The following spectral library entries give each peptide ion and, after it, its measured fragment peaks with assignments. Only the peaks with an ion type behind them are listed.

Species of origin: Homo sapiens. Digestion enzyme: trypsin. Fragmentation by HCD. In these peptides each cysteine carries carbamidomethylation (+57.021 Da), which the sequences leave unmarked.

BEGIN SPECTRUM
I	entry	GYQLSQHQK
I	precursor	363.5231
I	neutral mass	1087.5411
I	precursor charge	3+
         M/Z    INTENSITY   annotation
--------------------------------------
     110.072            8   immonium H
     129.103            6       y1-H2O
     130.087            5       y1-NH3
     136.077           80   immonium Y
     147.114            6           y1
     193.098          100           a2
     221.092            8           b2
     257.162            7       y2-H2O
     258.146           11       y2-NH3
     266.126            8  QH internal
     275.173            7           y2
     314.166           13       y5(2+)
     370.708           10       y6(2+)
     412.233           16           y3
     425.733           28   y7-H2O(2+)
     426.227           43   y7-NH3(2+)
     481.218            4 SQHQ internal
     523.267            5       y4-NH3
     540.293            3           y4
     610.299            6       y5-NH3
     627.325           31           y5
     740.411            4           y6
END SPECTRUM
Certainty: almost certain, 99%

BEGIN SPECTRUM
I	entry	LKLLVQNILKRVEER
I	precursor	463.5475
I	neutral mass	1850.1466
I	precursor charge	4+
         M/Z    INTENSITY   annotation
--------------------------------------
     175.120           44           y1
     225.161           16       b2-NH3
     242.188           80           b2
     304.164          100           y2
     337.262           17       b3-H2O
     355.274           39           b3
     461.944           12      y11(3+)
     465.284           43       y7(2+)
     468.358           20           b4
     521.829           19       y8(2+)
     537.334           33      y13(3+)
     567.425           15           b5
     570.337           13   y9-NH3(2+)
     578.848           56       y9(2+)
     634.368           24  y10-NH3(2+)
     642.879           61      y10(2+)
     692.413           98      y11(2+)
     748.956           25      y12(2+)
     809.526           20           b7
END SPECTRUM
Certainty: almost certain, 99%

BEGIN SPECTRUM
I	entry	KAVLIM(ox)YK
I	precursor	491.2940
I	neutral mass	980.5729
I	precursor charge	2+
         M/Z    INTENSITY   annotation
--------------------------------------
     129.103          100       y1-H2O
     130.087           10       y1-NH3
     136.076           25   immonium Y
     147.113           17           y1
     182.129            6       b2-H2O
     183.113           15       b2-NH3
     200.140            9           b2
     281.198            9       b3-H2O
     282.180            9       b3-NH3
     284.197           11 AVL internal
     299.209            5           b3
     310.177           17           y2
     374.212            8 LIM(ox) internal
     393.214           22     y3-CH4SO
     412.293            4           b4
     457.211           22           y3
     506.299           17     y4-CH4SO
     570.296           16           y4
     619.383           21     y5-CH4SO
     683.380           19           y5
     718.451           37     y6-CH4SO
     782.449           20           y6
     789.489           41     y7-CH4SO
     853.486           23           y7
END SPECTRUM
Certainty: almost certain, 99%